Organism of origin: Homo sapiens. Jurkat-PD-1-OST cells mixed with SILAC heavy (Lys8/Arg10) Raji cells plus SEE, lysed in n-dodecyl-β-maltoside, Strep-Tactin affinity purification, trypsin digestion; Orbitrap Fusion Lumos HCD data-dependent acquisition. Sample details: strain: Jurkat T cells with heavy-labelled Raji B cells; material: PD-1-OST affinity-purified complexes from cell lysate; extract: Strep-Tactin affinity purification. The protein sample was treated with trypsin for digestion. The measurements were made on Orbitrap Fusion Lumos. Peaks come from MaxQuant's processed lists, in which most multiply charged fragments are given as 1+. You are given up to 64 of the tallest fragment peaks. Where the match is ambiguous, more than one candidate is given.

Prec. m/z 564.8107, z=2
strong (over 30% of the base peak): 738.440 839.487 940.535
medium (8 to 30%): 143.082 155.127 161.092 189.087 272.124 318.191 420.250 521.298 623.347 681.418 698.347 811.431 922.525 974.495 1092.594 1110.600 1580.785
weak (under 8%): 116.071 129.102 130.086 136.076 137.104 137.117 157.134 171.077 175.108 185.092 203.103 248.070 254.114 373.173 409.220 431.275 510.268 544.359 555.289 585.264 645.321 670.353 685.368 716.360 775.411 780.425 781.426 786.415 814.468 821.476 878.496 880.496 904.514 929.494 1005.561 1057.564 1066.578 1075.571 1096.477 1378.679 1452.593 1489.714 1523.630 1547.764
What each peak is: 136.076 imm Y, 137.117 y1-H2O, 155.127 y1, 161.092 a2, 171.077 b2-H2O, 175.108 internal TT-CO, 185.092 internal TT-H2O, 189.087 b2, 203.103 internal TT, 272.124 b3-H2O, 318.191 y2, 373.173 b4-H2O, 409.220 internal TGHL, 420.250 y7^2, 431.275 y3, 521.298 y9^2, 544.359 y4, 585.264 b6, 670.353 a7, 681.418 y5, 698.347 b7, 738.440 y6, 811.431 b8, 821.476 y7-H2O, 839.487 y7, 922.525 y8-H2O, 940.535 y8, 974.495 b9
Call: STTTGHLIYK[Label:13C(6)15N(2)] (confident, 99%)
Molecular formula: C44[13C]6H81N11[15N]2O16 | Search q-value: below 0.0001 | Order taken from the database: none